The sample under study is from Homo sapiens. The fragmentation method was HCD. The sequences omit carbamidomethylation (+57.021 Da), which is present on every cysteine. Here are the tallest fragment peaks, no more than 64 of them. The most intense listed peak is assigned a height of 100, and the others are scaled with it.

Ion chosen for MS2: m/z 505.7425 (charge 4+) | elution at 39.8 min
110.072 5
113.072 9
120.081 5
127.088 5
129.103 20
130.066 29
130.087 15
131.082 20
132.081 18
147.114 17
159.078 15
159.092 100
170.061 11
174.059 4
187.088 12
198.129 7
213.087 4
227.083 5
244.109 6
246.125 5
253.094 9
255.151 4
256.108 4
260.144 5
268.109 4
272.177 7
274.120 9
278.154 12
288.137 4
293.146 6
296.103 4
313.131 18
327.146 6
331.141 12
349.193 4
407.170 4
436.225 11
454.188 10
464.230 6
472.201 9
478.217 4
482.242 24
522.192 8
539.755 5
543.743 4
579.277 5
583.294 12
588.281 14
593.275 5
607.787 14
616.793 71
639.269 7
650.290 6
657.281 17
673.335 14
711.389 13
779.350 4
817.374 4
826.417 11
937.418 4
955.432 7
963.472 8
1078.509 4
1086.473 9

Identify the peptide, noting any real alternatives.
GTWGSWIGPDHDKFSAMK - 0.99

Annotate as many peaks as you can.
W immonium 159.092
y11 2+ 616.793
y8 2+ 482.242
y1-H2O 129.103
a2 131.082
WGS-H2O internal 313.131
b6-H2O 657.281
y1 147.114
y1-NH3 130.087
b2 159.078
y12 2+ 673.335
y11-H2O 2+ 607.787
y10 2+ 588.281
y6 711.389
y2 278.154
y5 583.294
WGS internal 331.141
y7 826.417
y4 436.225
SW internal 274.120
DH internal 253.094
y8 963.472
WG internal 244.109
b3-H2O 327.146
y9 2+ 539.755
SW-CO internal 246.125
H immonium 110.072
PDHDK internal 593.275
F immonium 120.081
y10-H2O 2+ 579.277
y2-H2O 260.144
TW internal 288.137
y3 349.193
y9 1078.509
b17 2+ 937.418
PD internal 213.087
SW-H2O internal 256.108
GPDH internal 407.170